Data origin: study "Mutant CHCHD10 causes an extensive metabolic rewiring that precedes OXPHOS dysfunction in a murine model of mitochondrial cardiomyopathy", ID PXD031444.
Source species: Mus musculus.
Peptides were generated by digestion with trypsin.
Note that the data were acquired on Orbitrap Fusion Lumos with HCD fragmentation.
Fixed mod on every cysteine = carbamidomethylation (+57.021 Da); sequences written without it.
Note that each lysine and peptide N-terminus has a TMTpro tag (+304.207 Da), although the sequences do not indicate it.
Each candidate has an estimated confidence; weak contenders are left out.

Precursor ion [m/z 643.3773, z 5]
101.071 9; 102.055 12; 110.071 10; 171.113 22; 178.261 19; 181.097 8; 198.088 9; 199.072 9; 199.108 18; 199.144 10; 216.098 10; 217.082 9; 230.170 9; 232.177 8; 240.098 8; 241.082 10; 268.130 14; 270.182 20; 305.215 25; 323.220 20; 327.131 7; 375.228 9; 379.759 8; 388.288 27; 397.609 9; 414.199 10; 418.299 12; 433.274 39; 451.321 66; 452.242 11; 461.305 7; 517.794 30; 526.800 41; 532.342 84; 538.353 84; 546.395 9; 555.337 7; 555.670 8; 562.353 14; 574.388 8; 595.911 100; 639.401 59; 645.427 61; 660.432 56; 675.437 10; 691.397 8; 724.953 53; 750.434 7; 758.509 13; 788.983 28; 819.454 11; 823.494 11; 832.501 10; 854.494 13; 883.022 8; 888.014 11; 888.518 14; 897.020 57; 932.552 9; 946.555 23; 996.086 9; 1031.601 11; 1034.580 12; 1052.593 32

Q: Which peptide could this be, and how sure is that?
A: QVLLKEEQSEVVAVPTSQTSK - very high, 99%

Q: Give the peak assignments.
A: 101.07 is immonium Q | 102.06 is immonium E | 171.11 is VA internal | 181.10 is PT-18 internal | 198.09 is QS-18 internal | 199.07 is SE-18 internal | 199.11 is PT internal | 199.14 is VV internal | 216.10 is QS internal | 217.08 is SE internal | 270.18 is VVA internal | 305.22 is intact tag | 375.23 is y4-18^2+ | 414.20 is PTSQ internal | 433.27 is b1 | 451.32 is y1 | 517.79 is y7-18^2+ | 526.80 is y7^2+ | 532.34 is b2 | 538.35 is y2 | 546.40 is LK internal | 562.35 is KE internal | 595.91 is b5^2+ | 639.40 is y3 | 645.43 is b3 | 660.43 is b6^2+ | 675.44 is LKE internal | 691.40 is KEE internal | 724.95 is b7^2+ | 750.43 is y4-17 | 758.51 is b4 | 788.98 is b8^2+ | 819.45 is KEEQ internal | 823.49 is b9-18^2+ | 832.50 is b9^2+ | 854.49 is y5 | 888.01 is b10-18^2+ | 888.52 is b10-18^2+ isotope | 897.02 is b10^2+ | 946.56 is b11^2+ | 996.09 is b12^2+ | 1031.60 is b13^2+ | 1034.58 is y7-18 | 1052.59 is y7

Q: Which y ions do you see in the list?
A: y1, y2, y3, y5 and y7.

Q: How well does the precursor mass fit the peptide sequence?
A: The calculated m/z equals 643.3770; accordingly, the error equals +0.5 ppm.

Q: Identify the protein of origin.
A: Titin (Ttn, A2ASS6), residues 4002 to 4022.